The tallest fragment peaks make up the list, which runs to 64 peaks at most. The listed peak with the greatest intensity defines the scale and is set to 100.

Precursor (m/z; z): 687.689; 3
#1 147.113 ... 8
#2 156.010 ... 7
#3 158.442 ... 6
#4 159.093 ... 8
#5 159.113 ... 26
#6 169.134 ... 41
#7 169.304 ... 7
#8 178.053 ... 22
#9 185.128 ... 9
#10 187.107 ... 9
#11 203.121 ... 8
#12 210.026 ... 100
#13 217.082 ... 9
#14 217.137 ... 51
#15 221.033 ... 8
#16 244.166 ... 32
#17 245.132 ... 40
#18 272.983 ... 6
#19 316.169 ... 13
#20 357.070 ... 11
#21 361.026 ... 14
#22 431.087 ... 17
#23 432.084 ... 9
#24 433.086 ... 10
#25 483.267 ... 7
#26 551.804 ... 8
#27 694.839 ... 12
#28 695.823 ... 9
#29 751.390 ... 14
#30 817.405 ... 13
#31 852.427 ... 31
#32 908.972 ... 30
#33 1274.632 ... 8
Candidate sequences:
#1 LMIAMLNGDERFVEPTPK - 90%
Monoisotopic mass: 2060.0435 Da
Intensity explained: 41%
Order not shown by the fragments: L1-M2, A4-M5, G8-D9, E10-T16
Fragment matches: a(2) at 217.137, b(2) at 245.132, y(2) at 244.166, y(15)^2 at 852.427, y(16)^2 at 908.972, y(13)^2 at 751.390, MIA internal at 316.169, y(12)^2 at 694.839, y(11) at 1274.632, y(1) at 147.113, y(9)^2 at 551.804

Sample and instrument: Species: Arabidopsis thaliana. The peptides result from digestion with trypsin. The peptides were measured on Q Exactive.